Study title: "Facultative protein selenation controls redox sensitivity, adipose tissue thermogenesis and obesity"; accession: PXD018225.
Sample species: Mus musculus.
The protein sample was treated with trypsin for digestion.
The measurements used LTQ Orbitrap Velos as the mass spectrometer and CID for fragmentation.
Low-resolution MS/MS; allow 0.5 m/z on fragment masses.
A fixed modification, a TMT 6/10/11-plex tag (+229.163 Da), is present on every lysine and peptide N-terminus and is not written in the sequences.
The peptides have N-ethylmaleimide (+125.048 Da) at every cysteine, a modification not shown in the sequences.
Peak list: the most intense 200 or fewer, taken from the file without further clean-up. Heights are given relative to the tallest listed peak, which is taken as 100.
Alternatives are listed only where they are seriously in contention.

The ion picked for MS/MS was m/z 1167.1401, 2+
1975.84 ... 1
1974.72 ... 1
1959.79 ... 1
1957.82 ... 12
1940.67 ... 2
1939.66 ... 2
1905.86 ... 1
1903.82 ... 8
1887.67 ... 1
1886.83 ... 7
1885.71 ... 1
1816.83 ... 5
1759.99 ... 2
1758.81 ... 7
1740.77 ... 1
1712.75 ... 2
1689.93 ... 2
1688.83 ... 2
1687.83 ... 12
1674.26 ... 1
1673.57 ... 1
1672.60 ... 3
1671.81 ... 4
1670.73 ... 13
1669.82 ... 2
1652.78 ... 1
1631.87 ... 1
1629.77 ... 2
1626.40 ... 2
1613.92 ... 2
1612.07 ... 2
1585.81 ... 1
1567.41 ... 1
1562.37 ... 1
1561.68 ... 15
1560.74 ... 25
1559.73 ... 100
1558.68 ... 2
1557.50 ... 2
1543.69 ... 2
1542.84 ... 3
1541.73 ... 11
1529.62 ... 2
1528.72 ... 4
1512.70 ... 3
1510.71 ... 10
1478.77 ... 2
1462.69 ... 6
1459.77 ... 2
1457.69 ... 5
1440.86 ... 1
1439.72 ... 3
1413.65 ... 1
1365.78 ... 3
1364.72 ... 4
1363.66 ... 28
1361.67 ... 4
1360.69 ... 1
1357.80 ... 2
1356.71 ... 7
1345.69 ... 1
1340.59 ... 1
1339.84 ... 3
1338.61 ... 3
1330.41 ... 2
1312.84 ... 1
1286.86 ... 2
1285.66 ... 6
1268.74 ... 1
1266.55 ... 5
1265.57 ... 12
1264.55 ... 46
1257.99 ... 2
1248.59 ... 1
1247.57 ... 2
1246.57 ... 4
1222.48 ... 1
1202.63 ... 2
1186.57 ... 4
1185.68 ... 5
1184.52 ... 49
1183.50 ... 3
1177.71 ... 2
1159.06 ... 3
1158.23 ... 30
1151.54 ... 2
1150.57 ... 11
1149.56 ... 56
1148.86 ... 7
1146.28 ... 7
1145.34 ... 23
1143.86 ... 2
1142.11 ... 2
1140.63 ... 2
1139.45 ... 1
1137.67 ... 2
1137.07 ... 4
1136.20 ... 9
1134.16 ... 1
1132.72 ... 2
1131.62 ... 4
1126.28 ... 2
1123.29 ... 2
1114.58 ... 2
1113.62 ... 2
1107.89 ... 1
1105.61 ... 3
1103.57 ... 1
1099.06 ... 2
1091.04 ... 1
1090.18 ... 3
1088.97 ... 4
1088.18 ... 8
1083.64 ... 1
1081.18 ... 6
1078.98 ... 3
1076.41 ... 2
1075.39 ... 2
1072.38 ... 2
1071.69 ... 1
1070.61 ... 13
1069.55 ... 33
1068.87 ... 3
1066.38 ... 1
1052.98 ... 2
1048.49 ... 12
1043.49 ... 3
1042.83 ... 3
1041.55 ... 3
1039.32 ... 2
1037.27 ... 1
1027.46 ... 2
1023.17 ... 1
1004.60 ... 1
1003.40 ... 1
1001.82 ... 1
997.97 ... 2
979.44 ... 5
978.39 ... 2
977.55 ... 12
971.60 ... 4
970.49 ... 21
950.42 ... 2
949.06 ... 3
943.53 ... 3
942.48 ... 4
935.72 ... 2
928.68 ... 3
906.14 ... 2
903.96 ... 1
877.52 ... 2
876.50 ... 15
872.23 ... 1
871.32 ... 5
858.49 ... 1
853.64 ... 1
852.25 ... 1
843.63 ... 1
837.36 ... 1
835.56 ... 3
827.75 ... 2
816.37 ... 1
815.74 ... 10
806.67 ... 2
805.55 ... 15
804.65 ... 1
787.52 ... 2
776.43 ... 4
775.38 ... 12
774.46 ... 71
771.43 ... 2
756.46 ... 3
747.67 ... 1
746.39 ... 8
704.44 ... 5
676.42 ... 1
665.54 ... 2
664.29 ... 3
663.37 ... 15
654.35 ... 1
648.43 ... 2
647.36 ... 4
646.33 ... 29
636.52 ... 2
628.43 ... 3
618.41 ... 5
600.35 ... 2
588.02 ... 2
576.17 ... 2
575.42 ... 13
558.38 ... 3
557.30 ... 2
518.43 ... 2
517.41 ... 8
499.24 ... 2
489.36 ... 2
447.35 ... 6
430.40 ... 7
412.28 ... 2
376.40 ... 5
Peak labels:
  376.40 y1
  447.35 y2
  704.44 y4
  805.55 y5
  876.50 y6
  977.55 y7
  1048.49 y8
  1149.56 y9
  1264.55 y10
  1363.66 y11
  1462.69 y12
  1559.73 y13
  1687.83 y14
  1816.83 y15
  1903.82 y16
  517.41 b3
  646.33 b4
  774.46 b5
  871.32 b6
  970.49 b7
  1069.55 b8
  1184.52 b9
  1285.66 b10
  1356.71 b11
  1457.69 b12
  1528.72 b13
  1758.81 b15
  1957.82 b17
  558.38 y3-NH3
  1131.62 y9-H2O
  1246.57 y10-H2O
  1541.73 y13-H2O
  1669.82 y14-H2O
  1670.73 y14-NH3
  499.24 b3-H2O
  628.43 b4-H2O
  756.46 b5-H2O
  1338.61 b11-H2O
  1439.72 b12-H2O
  1510.71 b13-H2O
  618.41 a4
  746.39 a5
  942.48 a7
  1041.55 a8
  575.42 y3 or y9++
  1158.23 p-H2O++
  518.43 b3 iso1
  647.36 b4 iso1
  775.38 b5 iso1
  806.67 y5 iso1
  872.23 b6 iso1
  877.52 y6 iso1
  971.60 b7 iso1
  978.39 y7 iso1
  1070.61 b8 iso1
  1132.72 y9-H2O iso1
  1150.57 y9 iso1
  1185.68 b9 iso1
  1265.57 y10 iso1
  1357.80 b11 iso1
  1364.72 y11 iso1
  1440.86 b12-H2O iso1
  1529.62 b13 iso1
  1560.74 y13 iso1
  1671.81 y14-NH3 iso1
  1688.83 y14 iso1
  1759.99 b15 iso1
Ranking:
* SLSEQPVVDTATATEQAK (0.99)
Elemental formula: C94[13C]8H171N23[15N]2O36
Theoretical neutral mass: 2332.2528 Da
Precursor mass error: +5.5 ppm
Share of listed intensity explained: 70%
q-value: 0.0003
Organism: Mus musculus
Measured neutral mass: 2332.266 Da
Residues the ladder does not order: S1-L2